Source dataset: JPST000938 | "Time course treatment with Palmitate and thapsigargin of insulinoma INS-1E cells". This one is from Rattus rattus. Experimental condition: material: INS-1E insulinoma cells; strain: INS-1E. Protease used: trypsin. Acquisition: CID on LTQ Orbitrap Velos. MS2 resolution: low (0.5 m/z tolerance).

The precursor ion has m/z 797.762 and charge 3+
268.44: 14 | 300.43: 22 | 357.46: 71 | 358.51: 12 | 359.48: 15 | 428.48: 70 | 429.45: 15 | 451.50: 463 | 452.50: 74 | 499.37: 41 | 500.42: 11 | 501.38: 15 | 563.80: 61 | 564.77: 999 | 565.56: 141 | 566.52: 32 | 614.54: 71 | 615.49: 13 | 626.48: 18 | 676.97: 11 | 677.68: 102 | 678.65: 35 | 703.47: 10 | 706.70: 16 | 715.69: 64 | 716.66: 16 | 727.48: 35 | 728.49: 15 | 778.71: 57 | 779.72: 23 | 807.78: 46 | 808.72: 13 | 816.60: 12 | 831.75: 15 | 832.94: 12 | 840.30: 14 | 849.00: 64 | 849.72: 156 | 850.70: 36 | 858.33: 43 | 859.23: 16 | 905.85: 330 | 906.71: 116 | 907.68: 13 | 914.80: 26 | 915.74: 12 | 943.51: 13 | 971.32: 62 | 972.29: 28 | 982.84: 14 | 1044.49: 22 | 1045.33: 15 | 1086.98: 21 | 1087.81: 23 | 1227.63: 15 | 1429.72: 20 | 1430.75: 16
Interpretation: (+42.01)-AEGGAADLDTQRSDIATLLK(+304.21) (confident, 99%)
Chemical formula: C94[13C]7H171N28[15N]O37
Calculated mass: 2390.2596 Da
Backbone bonds with an ion: 11 of 19
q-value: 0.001
Source protein: Ubiquitin carboxyl-terminal hydrolase 15 (Usp15, Q9R085)
Neutral mass: 2390.264 Da
Order not fixed by the main ion series: A1-G3, D7-L8, D9-D14
Annotation: {"564.77": "y2", "451.50": "y1", "905.85": "b18-H2O²⁺", "849.72": "y5", "677.68": "y3", "452.50": "y1 iso1", "357.46": "b4", "428.48": "b5", "715.69": "b14²⁺", "849.00": "b17-H2O²⁺", "971.32": "b19²⁺", "778.71": "y4", "807.78": "b16²⁺", "858.33": "b17²⁺", "499.37": "b6", "850.70": "y5 iso1", "678.65": "y3 iso1", "727.48": "b8", "914.80": "b18²⁺", "779.72": "y4 iso1", "300.43": "b3", "728.49": "b8 iso1", "429.45": "b5 iso1", "358.51": "b4 iso1", "500.42": "b6 iso1"}